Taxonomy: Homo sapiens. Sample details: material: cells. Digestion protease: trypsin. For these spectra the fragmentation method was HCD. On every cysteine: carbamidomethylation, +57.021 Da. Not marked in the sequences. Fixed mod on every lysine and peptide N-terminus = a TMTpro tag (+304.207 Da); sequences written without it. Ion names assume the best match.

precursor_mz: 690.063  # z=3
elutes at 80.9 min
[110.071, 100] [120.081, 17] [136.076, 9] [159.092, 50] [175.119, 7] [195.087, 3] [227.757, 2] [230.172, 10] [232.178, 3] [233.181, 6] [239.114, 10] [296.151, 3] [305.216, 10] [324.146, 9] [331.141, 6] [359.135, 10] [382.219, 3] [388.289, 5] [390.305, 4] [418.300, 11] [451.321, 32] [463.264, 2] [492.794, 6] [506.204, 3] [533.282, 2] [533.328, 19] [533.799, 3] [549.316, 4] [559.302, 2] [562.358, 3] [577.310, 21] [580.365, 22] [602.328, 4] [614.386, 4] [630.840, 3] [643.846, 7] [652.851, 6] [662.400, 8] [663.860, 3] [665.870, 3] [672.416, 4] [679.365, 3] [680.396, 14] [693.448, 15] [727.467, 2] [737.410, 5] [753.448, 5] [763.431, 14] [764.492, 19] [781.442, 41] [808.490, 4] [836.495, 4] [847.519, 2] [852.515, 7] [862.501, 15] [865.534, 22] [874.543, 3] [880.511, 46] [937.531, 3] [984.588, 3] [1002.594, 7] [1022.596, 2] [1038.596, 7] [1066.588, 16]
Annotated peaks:
451.321 → y1 +K
580.365 → y2 +E
693.448 → y3 +I
764.492 → y4 +A
865.534 → y5 +T
1002.594 → y6 +H
418.300 → b1 +L
533.328 → b2 +D
680.396 → b3 +F
781.442 → b4 +T
880.511 → b5 +V
1066.588 → b6 +W
602.328 → b7^2 +H
652.851 → b8^2 +T
562.358 → y2-18
847.519 → y5-18
984.588 → y6-18
492.794 → y6-18^2
763.431 → b4-18
862.501 → b5-18
643.846 → b8-18^2
679.365 → b9-18^2
390.305 → a1
753.448 → a4
852.515 → a5
1038.596 → a6
239.114 → int. HT
296.151 → int. WH-28
324.146 → int. WH
110.071 → immonium H
120.081 → immonium F
159.092 → immonium W
305.216 → cleaved tag
Proposed sequence: LDFTVWHTAIEK
Probability: 99%
Chemical formula: C85[13C]14H152N18[15N]4O25
Theoretical neutral mass: 2067.1650 Da
Bonds covered: 11 of 11
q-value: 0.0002
Protein match: Arf-GAP with Rho-GAP domain, ANK repeat and PH domain-containing protein 2 (ARAP2, Q8WZ64)
Protein positions: 1098-1109
Protein's organism: Homo sapiens